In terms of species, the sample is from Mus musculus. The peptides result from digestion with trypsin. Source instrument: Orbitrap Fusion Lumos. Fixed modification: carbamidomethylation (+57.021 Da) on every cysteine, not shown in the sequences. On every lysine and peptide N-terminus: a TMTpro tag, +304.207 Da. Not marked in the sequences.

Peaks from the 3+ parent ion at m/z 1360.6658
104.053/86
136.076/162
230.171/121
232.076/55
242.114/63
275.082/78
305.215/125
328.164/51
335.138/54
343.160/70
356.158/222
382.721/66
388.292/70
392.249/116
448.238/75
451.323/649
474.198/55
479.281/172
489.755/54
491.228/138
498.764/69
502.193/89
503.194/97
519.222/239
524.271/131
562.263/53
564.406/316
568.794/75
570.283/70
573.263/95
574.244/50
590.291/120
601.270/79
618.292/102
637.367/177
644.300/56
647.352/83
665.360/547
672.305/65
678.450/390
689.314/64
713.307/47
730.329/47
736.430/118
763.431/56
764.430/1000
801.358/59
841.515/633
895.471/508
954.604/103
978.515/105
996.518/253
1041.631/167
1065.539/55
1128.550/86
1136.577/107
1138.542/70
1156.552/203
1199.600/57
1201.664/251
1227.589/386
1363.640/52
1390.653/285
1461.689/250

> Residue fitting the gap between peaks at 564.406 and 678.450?
The spacing comes out at 114.044. That corresponds to asparagine (N), residue mass 114.043.

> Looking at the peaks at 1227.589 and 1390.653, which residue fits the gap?
The spacing of 163.064 matches tyrosine (Y), whose residue mass is 163.063.

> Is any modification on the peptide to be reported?
No reportable modification.

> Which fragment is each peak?
451.32: y1 +K, 564.41: y2 +L, 678.45: y3 +N, 841.52: y4 +Y, 954.60: y5 +I, 1041.63: y6 +S, 1201.66: y7 +C, 392.25: b1 +S, 479.28: b2 +S, 665.36: b3 +W, 764.43: b4 +V, 895.47: b5 +M, 996.52: b6 +T, 1156.55: b7 +C, 1227.59: b8 +A, 1390.65: b9 +Y, 1461.69: b10 +A, 647.35: b3-H2O, 978.52: b6-H2O, 1138.54: b7-H2O, 637.37: a3, 736.43: a4, 1128.55: a7, 1199.60: a8, 232.08: internal CA, 242.11: internal PSG, 275.08: internal CGG, 335.14: internal GNY, 356.16: internal PSGN, 503.19: internal DNIC, 519.22: internal PSGNY, 618.29: internal PSGNYV, 104.05: imm M, 136.08: imm Y, 305.22: tag ion

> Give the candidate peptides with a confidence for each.
* SSWVMTCAYAPSGNYVACGGLDNICSIYNLK - secure

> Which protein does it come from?
Guanine nucleotide-binding protein subunit beta-4 (Gnb4, P29387), residues 97 to 127; the same sequence is also encoded elsewhere (other genes: 1).

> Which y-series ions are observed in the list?
y1, y2, y3, y4, y5, y6 and y7.

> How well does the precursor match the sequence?
Using the theoretical m/z of 1360.6588, one obtains an error of +5.1 ppm.